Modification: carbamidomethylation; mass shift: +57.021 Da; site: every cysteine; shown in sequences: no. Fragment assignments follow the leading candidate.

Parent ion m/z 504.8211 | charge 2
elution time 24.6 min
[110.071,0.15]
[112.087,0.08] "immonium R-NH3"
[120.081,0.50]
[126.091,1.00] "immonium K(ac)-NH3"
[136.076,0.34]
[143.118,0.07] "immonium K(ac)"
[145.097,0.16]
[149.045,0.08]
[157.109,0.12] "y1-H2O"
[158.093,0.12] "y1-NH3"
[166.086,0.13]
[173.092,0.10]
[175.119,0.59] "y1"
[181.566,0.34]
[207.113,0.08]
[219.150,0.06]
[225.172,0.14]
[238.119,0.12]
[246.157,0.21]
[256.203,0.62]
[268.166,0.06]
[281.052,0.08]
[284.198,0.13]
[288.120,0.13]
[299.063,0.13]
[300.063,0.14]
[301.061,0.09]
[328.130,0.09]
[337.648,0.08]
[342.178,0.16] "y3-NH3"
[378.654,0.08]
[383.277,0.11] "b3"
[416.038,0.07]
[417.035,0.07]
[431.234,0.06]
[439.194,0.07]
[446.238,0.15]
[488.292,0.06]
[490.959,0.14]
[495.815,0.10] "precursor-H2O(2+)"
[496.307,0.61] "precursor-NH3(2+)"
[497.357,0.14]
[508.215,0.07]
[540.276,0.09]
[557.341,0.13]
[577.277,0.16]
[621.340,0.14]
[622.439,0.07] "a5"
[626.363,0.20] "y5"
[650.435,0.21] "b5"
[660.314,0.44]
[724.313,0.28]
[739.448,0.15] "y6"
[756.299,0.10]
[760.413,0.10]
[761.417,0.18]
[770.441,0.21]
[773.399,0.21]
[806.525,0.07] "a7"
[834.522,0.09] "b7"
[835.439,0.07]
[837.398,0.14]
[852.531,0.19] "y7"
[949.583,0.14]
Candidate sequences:
1. RILPK(+42.01)PSR - 99%
Modified residues: acetylation on K5; Elemental formula: C45H81N15O11; Error: +3.6 ppm; Share of listed intensity explained: 35%; Bond coverage: 5 of 7; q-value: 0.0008; Observed mass: 1007.628 Da

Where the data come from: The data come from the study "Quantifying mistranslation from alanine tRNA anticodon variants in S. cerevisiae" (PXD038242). Species of origin: Saccharomyces cerevisiae. Recorded for this sample: material: cells; medium: medium lacking leucine and uracil. Protein cleavage by trypsin. MS instrument: Orbitrap Eclipse | fragmentation: HCD.